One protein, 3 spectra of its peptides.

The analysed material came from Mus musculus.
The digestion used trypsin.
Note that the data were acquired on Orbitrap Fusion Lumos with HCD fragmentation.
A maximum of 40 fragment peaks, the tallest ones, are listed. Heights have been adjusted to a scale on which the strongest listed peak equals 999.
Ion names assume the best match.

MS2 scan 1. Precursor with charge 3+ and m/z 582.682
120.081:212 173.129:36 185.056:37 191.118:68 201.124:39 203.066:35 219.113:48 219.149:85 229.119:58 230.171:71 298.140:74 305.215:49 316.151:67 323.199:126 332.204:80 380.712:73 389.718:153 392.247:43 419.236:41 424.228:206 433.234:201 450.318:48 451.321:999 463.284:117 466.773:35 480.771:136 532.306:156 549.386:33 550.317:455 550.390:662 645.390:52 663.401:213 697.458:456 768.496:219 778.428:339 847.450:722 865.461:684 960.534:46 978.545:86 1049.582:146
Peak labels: 451.32 is y1; 550.39 is y2; 697.46 is y3; 768.50 is y4; 392.25 is b1; 463.28 is b2; 550.32 is b3; 663.40 is b4; 778.43 is b5; 865.46 is b6; 978.55 is b7; 1049.58 is b8; 532.31 is b3-H2O; 645.39 is b4-H2O; 847.45 is b6-H2O; 960.53 is b7-H2O; 173.13 is internal-SI-CO; 185.06 is internal-DS-H2O; 191.12 is internal-AF-CO; 201.12 is internal-SI; 203.07 is internal-DS; 219.11 is internal-AF; 229.12 is internal-ID; 298.14 is internal-SID-H2O; 316.15 is internal-SID; 120.08 is immonium F; 305.22 is intact tag
Peptide: [TMTpro]-SASIDSLAFVK[TMTpro]
Match probability: 99%
Other contenders: none close

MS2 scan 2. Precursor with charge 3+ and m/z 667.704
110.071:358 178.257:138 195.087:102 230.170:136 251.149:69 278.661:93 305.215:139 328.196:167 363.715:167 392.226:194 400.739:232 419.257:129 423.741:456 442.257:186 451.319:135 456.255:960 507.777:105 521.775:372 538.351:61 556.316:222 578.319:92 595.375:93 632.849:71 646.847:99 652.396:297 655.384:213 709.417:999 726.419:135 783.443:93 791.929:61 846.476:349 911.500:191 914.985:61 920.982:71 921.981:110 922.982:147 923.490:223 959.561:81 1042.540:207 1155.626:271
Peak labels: 451.32 is y1; 538.35 is y2; 595.38 is y3; 652.40 is y4; 709.42 is y5; 846.48 is y6; 423.74 is y6^2; 959.56 is y7; 791.93 is y13^2; 419.26 is b1; 556.32 is b2; 278.66 is b2^2; 655.38 is b3; 328.20 is b3^2; 726.42 is b4; 363.72 is b4^2; 783.44 is b5; 392.23 is b5^2; 911.50 is b6; 456.26 is b6^2; 1042.54 is b7; 521.78 is b7^2; 1155.63 is b8; 578.32 is b8^2; 646.85 is b9^2; 195.09 is internal-HG; 251.15 is internal-LH; 110.07 is immonium H; 305.22 is intact tag
Peptide: [TMTpro]-NHVAGQMLHGGGSK[TMTpro]
Match probability: 99%
Other contenders: none close

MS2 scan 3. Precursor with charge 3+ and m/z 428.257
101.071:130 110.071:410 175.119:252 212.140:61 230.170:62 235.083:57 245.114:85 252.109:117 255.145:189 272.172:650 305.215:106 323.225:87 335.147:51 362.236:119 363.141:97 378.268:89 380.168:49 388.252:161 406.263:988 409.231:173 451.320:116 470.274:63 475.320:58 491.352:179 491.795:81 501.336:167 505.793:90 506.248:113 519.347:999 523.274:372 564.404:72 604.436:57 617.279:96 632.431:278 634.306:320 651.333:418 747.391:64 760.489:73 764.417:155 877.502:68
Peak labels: 175.12 is y1; 272.17 is y2; 409.23 is y3; 523.27 is y4; 651.33 is y5; 764.42 is y6; 877.50 is y7; 406.26 is b1; 519.35 is b2; 632.43 is b3; 760.49 is b4; 255.15 is y2-NH3; 506.25 is y4-NH3; 634.31 is y5-NH3; 747.39 is y6-NH3; 501.34 is b2-H2O; 378.27 is a1; 491.35 is a2; 604.44 is a3; 252.11 is internal-NH; 380.17 is internal-QNH; 101.07 is immonium Q; 110.07 is immonium H; 305.22 is intact tag
Peptide: [TMTpro]-TLLQNHPR
Match probability: 99%
Other contenders: none close

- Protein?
  Carnitine O-acetyltransferase (Crat, P47934).

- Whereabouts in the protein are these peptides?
  NHVAGQMLHGGGSK (302-315), SASIDSLAFVK (470-480), TLLQNHPR (616-623).

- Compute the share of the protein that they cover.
  That is 33 of 626 residues, so 5%.